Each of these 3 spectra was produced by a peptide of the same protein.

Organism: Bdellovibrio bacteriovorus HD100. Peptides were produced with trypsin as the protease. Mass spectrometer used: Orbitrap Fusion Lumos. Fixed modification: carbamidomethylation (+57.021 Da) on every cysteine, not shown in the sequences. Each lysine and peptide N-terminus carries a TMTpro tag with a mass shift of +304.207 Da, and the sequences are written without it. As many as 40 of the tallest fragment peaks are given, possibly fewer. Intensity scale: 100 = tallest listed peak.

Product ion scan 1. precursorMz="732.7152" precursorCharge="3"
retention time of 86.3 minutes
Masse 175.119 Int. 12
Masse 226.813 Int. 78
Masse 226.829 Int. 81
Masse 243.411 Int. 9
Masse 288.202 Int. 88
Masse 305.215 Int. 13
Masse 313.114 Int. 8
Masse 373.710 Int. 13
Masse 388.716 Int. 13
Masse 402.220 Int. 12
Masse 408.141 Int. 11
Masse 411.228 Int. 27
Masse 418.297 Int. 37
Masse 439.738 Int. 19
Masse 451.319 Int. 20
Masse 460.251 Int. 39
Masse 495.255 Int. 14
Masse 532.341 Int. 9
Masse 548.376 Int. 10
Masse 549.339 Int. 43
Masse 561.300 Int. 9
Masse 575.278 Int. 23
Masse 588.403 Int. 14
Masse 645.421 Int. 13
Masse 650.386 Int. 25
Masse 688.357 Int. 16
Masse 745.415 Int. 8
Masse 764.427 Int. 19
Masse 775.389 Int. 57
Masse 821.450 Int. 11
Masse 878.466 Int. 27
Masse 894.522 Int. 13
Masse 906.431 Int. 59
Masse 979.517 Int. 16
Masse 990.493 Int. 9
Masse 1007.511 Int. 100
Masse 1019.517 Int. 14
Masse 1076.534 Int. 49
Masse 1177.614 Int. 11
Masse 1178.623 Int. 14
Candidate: LMTNGGEIGLMSLDGDLR [99%]
Peak labels: 175.119 = y1; 288.202 = y2; 305.215 = whole tag; 418.297 = b1; 460.251 = y4; 549.339 = b2; 575.278 = y5; 650.386 = b3; 688.357 = y6; 764.427 = b4; 775.389 = y7; 821.450 = b5; 878.466 = b6; 906.431 = y8; 979.517 = a7; 990.493 = b7-NH3; 1007.511 = b7; 1019.517 = y9; 1076.534 = y10; 1177.614 = b9; 1178.623 = b9 M+1

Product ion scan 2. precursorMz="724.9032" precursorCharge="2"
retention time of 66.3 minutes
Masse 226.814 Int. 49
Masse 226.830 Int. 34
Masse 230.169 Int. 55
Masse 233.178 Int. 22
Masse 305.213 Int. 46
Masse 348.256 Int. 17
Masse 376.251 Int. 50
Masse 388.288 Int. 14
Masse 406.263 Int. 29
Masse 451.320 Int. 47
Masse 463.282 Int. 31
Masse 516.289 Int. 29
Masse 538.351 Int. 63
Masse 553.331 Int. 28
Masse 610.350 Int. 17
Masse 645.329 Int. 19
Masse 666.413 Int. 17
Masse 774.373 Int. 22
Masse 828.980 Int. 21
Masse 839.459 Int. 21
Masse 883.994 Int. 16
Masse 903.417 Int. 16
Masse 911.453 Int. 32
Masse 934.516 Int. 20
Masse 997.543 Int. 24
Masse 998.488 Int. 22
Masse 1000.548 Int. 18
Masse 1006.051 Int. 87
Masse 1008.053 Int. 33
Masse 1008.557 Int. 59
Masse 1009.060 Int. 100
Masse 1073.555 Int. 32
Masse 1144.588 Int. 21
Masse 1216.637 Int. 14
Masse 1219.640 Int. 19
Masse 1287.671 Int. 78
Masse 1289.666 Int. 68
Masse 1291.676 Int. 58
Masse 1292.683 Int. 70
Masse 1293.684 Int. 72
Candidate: ASFDWSK [99%]
Peak labels: 305.213 = whole tag; 348.256 = a1; 376.251 = b1; 451.320 = y1; 463.282 = b2; 538.351 = y2; 610.350 = b3; 839.459 = y4; 911.453 = b5; 998.488 = b6; 1073.555 = y6
Likely co-fragmented peptide: TFIGIKEEEINNR (3+, m/z 724.42): 516.289 = y4; 553.331 = b2; 645.329 = y5; 666.413 = b3; 774.373 = y6; 903.417 = y7

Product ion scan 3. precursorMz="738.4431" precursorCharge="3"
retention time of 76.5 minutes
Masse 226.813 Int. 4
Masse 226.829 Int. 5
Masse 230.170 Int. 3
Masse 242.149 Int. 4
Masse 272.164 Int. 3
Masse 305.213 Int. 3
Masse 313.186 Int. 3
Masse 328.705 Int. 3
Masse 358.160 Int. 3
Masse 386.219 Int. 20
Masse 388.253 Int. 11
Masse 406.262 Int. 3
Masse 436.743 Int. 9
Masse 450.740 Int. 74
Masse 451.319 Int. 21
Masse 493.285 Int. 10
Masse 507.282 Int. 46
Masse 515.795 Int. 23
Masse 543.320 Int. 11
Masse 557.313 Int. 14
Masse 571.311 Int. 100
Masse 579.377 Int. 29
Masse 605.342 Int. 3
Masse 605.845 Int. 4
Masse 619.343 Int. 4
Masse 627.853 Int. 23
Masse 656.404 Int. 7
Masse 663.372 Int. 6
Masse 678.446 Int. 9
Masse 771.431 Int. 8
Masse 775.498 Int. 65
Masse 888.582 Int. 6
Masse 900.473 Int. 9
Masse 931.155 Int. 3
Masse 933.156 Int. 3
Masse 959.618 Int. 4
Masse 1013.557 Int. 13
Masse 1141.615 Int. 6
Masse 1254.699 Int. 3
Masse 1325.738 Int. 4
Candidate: THIDELQLALPVQK [99%]
Peak labels: 242.149 = int. LQ; 272.164 = b2^2; 305.213 = whole tag; 313.186 = int. QLA; 328.705 = b3^2; 358.160 = int. IDE; 386.219 = b4^2; 388.253 = y4^2; 406.262 = b1; 450.740 = b5^2; 451.319 = y1; 507.282 = b6^2; 543.320 = b2; 571.311 = b7^2; 579.377 = y2; 619.343 = b8-NH3^2; 627.853 = b8^2; 656.404 = b3; 663.372 = b9^2; 678.446 = y3; 771.431 = b4; 775.498 = y4; 888.582 = y5; 900.473 = b5; 959.618 = y6; 1013.557 = b6; 1141.615 = b7; 1254.699 = b8; 1325.738 = b9

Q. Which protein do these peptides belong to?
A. AsmA-like C-terminal domain-containing protein (Bd2199, Q6ML23).

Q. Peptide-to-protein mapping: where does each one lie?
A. THIDELQLALPVQK (469-482), LMTNGGEIGLMSLDGDLR (483-500), ASFDWSK (530-536).

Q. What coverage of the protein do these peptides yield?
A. The covered part amounts to 39 of 651 residues (6%).